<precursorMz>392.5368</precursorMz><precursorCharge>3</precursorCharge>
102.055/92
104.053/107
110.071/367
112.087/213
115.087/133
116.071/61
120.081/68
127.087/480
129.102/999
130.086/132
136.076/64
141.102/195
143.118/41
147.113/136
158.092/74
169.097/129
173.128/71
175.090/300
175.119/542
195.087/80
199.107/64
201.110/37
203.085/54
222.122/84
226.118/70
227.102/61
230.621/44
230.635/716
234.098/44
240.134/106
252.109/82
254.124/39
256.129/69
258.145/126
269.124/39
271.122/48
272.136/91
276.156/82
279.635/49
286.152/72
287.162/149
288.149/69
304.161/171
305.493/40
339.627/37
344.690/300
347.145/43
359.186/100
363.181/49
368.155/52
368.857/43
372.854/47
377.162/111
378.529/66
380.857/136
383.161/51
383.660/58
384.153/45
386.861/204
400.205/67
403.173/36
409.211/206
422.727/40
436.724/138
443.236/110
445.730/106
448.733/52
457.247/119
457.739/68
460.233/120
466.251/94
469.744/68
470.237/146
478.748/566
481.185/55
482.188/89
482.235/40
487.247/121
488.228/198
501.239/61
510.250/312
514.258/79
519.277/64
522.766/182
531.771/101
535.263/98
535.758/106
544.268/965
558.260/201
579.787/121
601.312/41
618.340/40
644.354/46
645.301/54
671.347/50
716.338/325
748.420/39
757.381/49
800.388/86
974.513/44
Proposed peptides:
1. AMRELDRER [0.99]
Modifications: none
Chemical formula: C46H82N18O16S
Backbone bonds with an ion: 8 of 8
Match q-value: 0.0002
Protein's organism: Homo sapiens
Measured neutral mass: 1174.589 Da
Ion assignments:
102.055 → immonium E
104.053 → immonium M
112.087 → immonium R-NH3
158.092 → y1-NH3
175.090 → a2
175.119 → y1
203.085 → b2
222.122 → y3-NH3^2+
230.635 → y3^2+
272.136 → internal DR
279.635 → y4-NH3^2+
286.152 → y2-H2O
288.149 → y4^2+
304.161 → y2
344.690 → y5^2+
359.186 → b3
368.857 → y8^3+
386.861 → p-NH3^3+
400.205 → y6-H2O^2+
409.211 → y6^2+
436.724 → b7^2+
443.236 → y3-NH3
460.233 → a4
478.748 → y7-NH3^2+
488.228 → b4
514.258 → internal RELD
544.268 → y8-NH3^2+
558.260 → y4-NH3
601.312 → b5
671.347 → y5-NH3
716.338 → b6
800.388 → y6-NH3

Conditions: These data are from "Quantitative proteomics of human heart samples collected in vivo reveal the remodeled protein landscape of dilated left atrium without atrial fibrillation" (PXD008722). Species sampled: Homo sapiens. Experimental condition: material: right atrium biopsy; clinical group: mitral valve regurgitation; fraction: 1. Protein digestion was performed with trypsin. Instrument used: Q Exactive. Fragmentation used: HCD.